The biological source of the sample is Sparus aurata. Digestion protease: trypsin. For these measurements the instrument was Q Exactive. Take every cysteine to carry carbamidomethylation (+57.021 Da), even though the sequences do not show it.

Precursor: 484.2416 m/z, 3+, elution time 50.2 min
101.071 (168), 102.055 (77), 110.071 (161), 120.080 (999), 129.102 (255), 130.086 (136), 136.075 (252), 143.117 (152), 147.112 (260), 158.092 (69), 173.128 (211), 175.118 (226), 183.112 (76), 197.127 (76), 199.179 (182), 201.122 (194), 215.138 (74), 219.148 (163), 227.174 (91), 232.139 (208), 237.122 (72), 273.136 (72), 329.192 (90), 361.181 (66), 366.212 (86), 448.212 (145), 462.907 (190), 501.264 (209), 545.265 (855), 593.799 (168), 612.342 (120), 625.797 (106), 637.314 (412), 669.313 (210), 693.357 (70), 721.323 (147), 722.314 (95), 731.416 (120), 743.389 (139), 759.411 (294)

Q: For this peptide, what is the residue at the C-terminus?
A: R, arginine.

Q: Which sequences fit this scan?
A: LSSRPAFM[Oxidation]PSEGR
Assignment confidence: 0.99

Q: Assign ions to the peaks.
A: [(120.080, "Imm-F"), (545.265, "y5"), (637.314, "y12-CH4SO 2+"), (759.411, "b7"), (175.118, "y1"), (173.128, "a2"), (669.313, "y12 2+"), (232.139, "y2"), (201.122, "b2"), (462.907, "prec-CH4SO 3+"), (593.799, "y11-CH4SO 2+"), (448.212, "y4"), (731.416, "a7"), (612.342, "b6"), (625.797, "y11 2+"), (102.055, "Imm-E"), (183.112, "b2-H2O"), (273.136, "y5 2+"), (158.092, "y1-NH3"), (361.181, "y3")]

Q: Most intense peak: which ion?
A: That's Imm-F at m/z 120.080, in other words the immonium ion of phenylalanine.